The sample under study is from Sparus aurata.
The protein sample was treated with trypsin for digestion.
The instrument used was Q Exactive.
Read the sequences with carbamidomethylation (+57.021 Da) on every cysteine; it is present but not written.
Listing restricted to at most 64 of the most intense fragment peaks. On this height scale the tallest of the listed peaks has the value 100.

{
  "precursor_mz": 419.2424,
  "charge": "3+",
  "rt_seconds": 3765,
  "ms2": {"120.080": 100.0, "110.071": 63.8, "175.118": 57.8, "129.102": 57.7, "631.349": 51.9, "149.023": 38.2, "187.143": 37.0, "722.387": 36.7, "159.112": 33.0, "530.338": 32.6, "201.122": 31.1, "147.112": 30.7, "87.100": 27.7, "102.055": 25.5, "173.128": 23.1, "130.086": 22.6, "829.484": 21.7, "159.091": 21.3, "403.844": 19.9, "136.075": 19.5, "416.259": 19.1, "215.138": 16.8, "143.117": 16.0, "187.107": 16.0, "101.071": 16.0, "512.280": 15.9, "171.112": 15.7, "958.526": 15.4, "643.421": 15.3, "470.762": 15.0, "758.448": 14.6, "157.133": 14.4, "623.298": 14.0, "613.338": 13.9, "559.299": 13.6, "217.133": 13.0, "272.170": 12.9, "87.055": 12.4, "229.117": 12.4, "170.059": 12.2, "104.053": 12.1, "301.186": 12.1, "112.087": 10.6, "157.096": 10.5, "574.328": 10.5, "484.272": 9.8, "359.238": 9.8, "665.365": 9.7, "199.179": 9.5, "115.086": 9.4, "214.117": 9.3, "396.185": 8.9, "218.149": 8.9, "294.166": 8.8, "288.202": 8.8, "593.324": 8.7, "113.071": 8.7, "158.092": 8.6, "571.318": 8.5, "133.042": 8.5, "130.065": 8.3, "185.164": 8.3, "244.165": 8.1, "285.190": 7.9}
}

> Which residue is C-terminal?
Arginine, R.

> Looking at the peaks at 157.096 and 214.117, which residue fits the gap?
The two peaks differ by 57.021; this matches glycine (G), residue mass 57.021.

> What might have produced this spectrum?
VGGVQALGGTGALR (0.99)

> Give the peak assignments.
175.118 is y1, 288.202 is y2, 359.238 is y3, 416.259 is y4, 574.328 is y6, 631.349 is y7, 157.096 is b2, 214.117 is b3, 512.280 is b6, 158.092 is y1-NH3, 613.338 is y7-H2O, 722.387 is b9-NH3, 129.102 is a2, 101.071 is immonium Q, 112.087 is immonium R-NH3

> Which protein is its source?
Aspartate aminotransferase (GOT1, A0A671WT87), residues 102 to 115.

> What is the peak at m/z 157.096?
Ion: b2. m/z: 157.096. Corresponds to the first 2 residues (VG), charge 1+.

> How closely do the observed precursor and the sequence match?
The calculated m/z equals 419.2421; accordingly, the error equals +0.7 ppm.